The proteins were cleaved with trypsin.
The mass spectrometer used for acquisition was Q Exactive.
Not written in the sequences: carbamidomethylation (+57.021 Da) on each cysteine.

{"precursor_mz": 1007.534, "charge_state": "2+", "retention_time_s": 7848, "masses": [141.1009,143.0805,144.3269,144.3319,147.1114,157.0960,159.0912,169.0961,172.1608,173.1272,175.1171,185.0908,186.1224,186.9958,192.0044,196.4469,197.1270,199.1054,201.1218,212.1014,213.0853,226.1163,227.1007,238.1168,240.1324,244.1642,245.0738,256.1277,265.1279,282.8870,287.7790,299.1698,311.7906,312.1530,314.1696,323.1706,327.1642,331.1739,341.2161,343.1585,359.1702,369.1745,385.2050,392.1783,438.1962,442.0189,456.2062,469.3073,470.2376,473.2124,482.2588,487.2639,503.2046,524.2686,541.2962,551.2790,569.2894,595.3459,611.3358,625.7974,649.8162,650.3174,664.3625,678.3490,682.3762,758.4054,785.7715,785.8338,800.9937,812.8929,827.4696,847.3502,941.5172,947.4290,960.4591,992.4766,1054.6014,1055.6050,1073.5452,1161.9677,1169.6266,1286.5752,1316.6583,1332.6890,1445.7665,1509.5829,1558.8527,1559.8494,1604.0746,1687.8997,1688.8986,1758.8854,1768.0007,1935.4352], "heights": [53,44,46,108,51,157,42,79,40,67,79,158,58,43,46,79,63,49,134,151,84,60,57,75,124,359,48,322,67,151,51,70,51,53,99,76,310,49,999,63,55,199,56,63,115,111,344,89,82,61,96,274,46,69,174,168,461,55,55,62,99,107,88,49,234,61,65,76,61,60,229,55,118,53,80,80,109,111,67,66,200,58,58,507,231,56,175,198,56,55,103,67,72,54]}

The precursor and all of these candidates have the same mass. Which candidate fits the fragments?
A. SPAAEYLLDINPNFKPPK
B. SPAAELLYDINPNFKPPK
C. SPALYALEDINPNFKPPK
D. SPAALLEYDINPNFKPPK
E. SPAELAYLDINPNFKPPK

(B)
Matched b and y ion counts: 16 for A, 20 for B, 12 for C, 16 for D and 14 for E.

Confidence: 0.99
Fragment matches:
y1 +K	147.1114
y2 +P	244.1642
y3 +P	341.2161
y4 +K	469.3073
y7 +PNF	827.4696
y8 +N	941.5172
y9 +I	1054.6014
y10 +D	1169.6266
y11 +Y	1332.6890
y12 +L	1445.7665
y13 +L	1558.8527
y14 +E	1687.8997
b2 +SP	185.0908
b3 +A	256.1277
b4 +A	327.1642
b5 +E	456.2062
b6 +L	569.2894
b7 +L	682.3762
b9 +YD	960.4591
b10 +I	1073.5452
b3-H2O	238.1168
b5-H2O	438.1962
b6-H2O	551.2790
b7-H2O	664.3625
a2	157.0960
a4	299.1698
a6	541.2962
int. PA-CO	141.1009
int. AA	143.0805
int. PA	169.0961
int. NP	212.1014
int. PAA	240.1324
int. AEL	314.1696
int. DIN	343.1585
int. PNF	359.1702
int. PAAE	369.1745
int. AAEL	385.2050
int. LYD	392.1783
int. NPNF	473.2124
int. PAAEL	482.2588
int. PNFK	487.2639
int. PAAELL	595.3459
y9 isotope	1055.6050
y13 isotope	1559.8494
y14 isotope	1688.8986